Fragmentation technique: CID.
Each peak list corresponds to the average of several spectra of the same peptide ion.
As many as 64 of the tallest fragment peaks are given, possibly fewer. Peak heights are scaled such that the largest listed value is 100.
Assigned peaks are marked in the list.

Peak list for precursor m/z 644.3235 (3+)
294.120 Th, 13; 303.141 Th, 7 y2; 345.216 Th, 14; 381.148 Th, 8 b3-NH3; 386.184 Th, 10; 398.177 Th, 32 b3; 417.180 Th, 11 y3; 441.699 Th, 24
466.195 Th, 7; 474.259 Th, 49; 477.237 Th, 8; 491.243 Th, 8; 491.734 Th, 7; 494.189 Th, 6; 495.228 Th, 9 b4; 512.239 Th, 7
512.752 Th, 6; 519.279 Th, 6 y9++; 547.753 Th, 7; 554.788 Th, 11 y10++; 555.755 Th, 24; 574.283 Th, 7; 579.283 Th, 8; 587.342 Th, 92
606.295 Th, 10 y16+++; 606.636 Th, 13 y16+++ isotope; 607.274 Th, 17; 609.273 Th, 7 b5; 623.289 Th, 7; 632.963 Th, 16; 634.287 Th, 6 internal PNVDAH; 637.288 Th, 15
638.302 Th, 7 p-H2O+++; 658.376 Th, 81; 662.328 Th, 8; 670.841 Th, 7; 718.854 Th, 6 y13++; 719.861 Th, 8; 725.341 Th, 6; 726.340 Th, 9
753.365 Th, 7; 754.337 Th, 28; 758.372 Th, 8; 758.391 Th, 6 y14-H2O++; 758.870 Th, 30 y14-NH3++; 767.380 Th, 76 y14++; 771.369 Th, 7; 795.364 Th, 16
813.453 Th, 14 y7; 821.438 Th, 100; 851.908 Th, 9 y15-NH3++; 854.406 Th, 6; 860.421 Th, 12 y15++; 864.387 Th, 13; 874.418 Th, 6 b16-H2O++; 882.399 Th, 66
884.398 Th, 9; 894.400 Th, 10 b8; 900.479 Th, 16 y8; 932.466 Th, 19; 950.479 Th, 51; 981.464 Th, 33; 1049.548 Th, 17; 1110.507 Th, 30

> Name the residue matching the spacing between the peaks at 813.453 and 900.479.
A gap of 87.026 fits serine (S), residue mass 87.032.

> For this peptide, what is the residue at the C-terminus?
Phenylalanine, symbol F.

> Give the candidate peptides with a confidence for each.
NPWPNVDAHSGLLLNHF, probability 99%